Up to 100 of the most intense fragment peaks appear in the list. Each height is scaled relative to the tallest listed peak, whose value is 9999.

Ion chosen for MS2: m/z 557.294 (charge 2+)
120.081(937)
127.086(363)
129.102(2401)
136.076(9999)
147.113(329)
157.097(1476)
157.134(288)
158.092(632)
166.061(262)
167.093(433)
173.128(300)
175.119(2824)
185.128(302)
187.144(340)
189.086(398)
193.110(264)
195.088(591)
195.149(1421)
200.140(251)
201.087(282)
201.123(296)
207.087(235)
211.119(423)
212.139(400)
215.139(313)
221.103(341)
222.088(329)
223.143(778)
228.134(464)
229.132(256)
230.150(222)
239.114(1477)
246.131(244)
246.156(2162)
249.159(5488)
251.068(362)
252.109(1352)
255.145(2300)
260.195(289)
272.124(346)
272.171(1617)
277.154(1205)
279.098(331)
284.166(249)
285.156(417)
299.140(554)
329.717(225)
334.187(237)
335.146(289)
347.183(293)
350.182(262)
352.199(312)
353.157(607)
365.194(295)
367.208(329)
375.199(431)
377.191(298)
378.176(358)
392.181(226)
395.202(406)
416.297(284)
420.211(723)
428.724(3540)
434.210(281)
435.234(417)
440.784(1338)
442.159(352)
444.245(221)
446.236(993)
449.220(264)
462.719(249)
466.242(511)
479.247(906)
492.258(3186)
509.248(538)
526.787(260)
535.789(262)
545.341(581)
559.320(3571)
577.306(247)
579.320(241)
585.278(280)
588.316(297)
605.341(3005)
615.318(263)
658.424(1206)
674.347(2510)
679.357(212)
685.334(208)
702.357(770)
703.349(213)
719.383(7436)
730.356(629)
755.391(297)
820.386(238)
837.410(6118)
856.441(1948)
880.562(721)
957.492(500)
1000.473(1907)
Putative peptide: (carb)-LTHNLGYPR
Conf.: probable
Mods: carbamylation on the N-terminus; Elemental formula: C49H76N16O14; Intensity explained: 53%; Bond coverage: 8 of 8
Fragment matches: 175.119 -> y1 +R; 272.171 -> y2 +P; 435.234 -> y3 +Y; 492.258 -> y4 +G; 605.341 -> y5 +L; 719.383 -> y6 +N; 856.441 -> y7 +H; 428.724 -> y7++; 957.492 -> y8 +T; 479.247 -> y8++; 157.097 -> b1 +(carb)-L; 395.202 -> b3 +TH; 509.248 -> b4 +N; 679.357 -> b6 +LG; 158.092 -> y1-NH3; 255.145 -> y2-NH3; 588.316 -> y5-NH3; 702.357 -> y6-NH3; 420.211 -> y7-NH3++; 377.191 -> b3-H2O; 129.102 -> a1; 230.150 -> a2; 367.208 -> a3; 200.140 -> internal NL-CO; 211.119 -> internal TH-CO; 221.103 -> internal TH-H2O; 228.134 -> internal NL; 239.114 -> internal TH; 252.109 -> internal HN; 285.156 -> internal NLG; 335.146 -> internal THN-H2O; 353.157 -> internal THN; 365.194 -> internal HNL; 466.242 -> internal THNL; 136.076 -> imm Y

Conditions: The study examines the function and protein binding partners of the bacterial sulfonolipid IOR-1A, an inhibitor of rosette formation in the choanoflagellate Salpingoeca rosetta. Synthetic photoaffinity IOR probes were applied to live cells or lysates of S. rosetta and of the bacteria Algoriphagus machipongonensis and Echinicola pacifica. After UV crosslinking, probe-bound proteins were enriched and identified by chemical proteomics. Proteins were cut into peptides with trypsin.